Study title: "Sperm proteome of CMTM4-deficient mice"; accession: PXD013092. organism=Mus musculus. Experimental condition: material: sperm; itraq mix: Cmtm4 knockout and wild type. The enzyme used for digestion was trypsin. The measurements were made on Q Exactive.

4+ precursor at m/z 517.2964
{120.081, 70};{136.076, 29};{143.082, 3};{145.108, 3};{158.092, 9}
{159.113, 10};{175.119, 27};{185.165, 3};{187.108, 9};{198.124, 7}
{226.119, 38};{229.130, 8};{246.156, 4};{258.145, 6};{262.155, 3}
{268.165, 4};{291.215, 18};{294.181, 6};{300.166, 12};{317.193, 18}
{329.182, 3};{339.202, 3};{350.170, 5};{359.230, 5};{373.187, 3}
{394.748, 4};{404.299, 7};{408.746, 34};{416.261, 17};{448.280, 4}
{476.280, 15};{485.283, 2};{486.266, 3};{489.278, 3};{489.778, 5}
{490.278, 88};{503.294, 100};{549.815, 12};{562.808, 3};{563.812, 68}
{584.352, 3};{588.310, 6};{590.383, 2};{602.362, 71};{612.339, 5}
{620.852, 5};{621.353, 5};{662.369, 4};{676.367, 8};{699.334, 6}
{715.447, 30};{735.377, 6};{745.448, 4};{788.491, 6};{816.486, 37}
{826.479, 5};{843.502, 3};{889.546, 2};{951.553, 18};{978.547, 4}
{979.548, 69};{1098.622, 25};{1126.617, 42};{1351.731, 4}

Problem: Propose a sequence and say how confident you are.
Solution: [+144.1021]-FRPSIAYFPQIVSVAAR - 99%

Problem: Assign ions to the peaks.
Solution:
120.081,Imm-F
136.076,Imm-Y
143.082,int. AA
145.108,cleaved tag
158.092,y1-NH3
159.113,int. VS-CO
175.119,y1
187.108,int. VS
198.124,int. PQ-CO
226.119,int. PQ
229.130,y2-NH3
246.156,y2
258.145,int. SVA
300.166,y3-NH3
317.193,y3
329.182,int. SVAA
339.202,int. PQI
373.187,int. FPQ
408.746,b6^2
416.261,y4
448.280,b2
485.283,y5-H2O
486.266,y5-NH3
490.278,b7^2
503.294,y5
563.812,b8^2
584.352,y6-H2O
602.362,y6
612.339,b9^2
676.367,b10^2
715.447,y7
745.448,b5
788.491,a6
816.486,b6
826.479,y8-NH3
843.502,y8
951.553,a7
979.548,b7
1098.622,a8
1126.617,b8
1351.731,b10

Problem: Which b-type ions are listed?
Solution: b2, b5, b6, b7, b8, b9 and b10.

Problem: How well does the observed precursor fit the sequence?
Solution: From the calculated m/z, 517.2971, an error of -1.4 ppm follows.